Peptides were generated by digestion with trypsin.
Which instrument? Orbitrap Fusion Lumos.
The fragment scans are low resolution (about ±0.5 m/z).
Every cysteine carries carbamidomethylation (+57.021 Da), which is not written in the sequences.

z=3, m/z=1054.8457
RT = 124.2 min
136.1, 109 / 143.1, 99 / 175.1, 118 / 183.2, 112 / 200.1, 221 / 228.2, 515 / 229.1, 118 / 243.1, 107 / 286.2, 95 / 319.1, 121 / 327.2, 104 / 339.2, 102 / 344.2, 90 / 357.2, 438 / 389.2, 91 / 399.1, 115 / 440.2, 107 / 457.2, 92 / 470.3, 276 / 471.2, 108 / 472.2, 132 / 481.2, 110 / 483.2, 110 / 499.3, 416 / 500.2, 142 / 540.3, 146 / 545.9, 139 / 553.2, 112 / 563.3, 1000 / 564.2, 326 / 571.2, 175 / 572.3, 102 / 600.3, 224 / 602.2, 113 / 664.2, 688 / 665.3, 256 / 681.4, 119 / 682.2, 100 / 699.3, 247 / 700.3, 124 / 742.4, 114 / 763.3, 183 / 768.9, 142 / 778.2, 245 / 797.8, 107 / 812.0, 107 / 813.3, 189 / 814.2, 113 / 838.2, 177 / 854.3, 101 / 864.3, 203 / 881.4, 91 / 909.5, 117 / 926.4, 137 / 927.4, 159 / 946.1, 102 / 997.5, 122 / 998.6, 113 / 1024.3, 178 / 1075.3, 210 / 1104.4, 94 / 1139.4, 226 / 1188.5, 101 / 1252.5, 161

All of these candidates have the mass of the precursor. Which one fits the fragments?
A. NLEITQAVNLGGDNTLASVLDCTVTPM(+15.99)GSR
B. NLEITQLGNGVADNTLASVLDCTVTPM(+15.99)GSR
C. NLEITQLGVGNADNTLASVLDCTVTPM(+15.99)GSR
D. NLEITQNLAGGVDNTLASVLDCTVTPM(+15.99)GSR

D

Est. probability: 0.90
Peaks accounted for:
175.1	y1
200.1	a2
228.2	b2
319.1	y3
339.2	b3-H2O
357.2	b3
470.3	b4
471.2	b4+i
499.3	b9(2+)
553.2	b5-H2O
563.3	y5
564.2	y5+i
571.2	b5
664.2	y6
665.3	y6+i
681.4	b6-H2O
699.3	b6
700.3	b6+i
763.3	y7
812.0	y15(2+)
813.3	b7
814.2	b7+i
864.3	y8
926.4	b8
997.5	b9
1024.3	y9
1139.4	y10
1252.5	y11